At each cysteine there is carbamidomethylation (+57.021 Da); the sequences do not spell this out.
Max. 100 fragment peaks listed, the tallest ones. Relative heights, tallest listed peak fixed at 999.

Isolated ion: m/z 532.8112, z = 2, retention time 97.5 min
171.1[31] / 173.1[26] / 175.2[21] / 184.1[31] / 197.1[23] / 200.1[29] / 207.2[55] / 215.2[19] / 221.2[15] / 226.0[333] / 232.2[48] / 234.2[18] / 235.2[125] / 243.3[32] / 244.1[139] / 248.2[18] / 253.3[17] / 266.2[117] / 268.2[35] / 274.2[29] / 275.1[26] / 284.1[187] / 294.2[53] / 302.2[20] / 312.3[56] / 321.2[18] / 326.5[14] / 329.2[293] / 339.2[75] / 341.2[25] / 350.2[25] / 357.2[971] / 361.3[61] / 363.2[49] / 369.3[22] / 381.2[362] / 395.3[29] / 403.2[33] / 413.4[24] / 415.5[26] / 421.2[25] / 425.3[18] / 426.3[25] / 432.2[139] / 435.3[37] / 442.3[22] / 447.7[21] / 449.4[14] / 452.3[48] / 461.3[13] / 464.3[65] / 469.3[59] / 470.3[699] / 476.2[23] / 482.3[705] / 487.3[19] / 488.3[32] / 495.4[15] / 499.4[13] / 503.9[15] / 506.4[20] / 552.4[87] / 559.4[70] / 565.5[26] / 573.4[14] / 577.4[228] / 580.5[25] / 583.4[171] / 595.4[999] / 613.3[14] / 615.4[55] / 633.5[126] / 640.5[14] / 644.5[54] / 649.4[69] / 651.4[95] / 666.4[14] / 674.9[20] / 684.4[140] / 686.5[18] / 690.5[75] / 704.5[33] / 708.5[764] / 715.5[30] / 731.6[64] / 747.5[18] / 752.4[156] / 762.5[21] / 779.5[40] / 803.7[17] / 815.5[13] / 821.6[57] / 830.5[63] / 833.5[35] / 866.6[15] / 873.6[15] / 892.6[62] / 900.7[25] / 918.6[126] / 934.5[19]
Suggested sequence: (+42.01)-SNLLLTPHK
Certainty: 99%
Modified residues: acetylation on the N-terminus
Monoisotopic mass: 1063.6026 Da
Precursor error: +4.9 ppm
Intensity explained: 70%
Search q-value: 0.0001
Residues whose order the peaks leave open: S1-N2, H8-K9
Interpreted peaks:
m/z 595.4: y5
m/z 357.2: b3
m/z 708.5: y6
m/z 482.3: y4
m/z 470.3: b4
m/z 381.2: y3
m/z 226.0: b2-H2O
m/z 329.2: a3
m/z 577.4: y5-H2O
m/z 284.1: y2
m/z 583.4: b5
m/z 684.4: b6
m/z 244.1: b2
m/z 918.6: b8 or y8-NH3
m/z 266.2: y2-H2O
m/z 339.2: b3-H2O
m/z 690.5: y6-H2O
m/z 464.3: y4-H2O
m/z 821.6: y7
m/z 363.2: y3-H2O
m/z 452.3: b4-H2O

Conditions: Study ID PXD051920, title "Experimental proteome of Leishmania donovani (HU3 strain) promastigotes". Material from Leishmania donovani was analysed. Sample conditions: strain: HU3; material: promastigote cells; time: mid-logarithmic growth phase; medium: RPMI with 10% fetal bovine serum and hemin. The proteins had been digested by trypsin. The experiment used LTQ Orbitrap Velos as its mass spectrometer. Expect fragment mass errors of up to 0.5 m/z.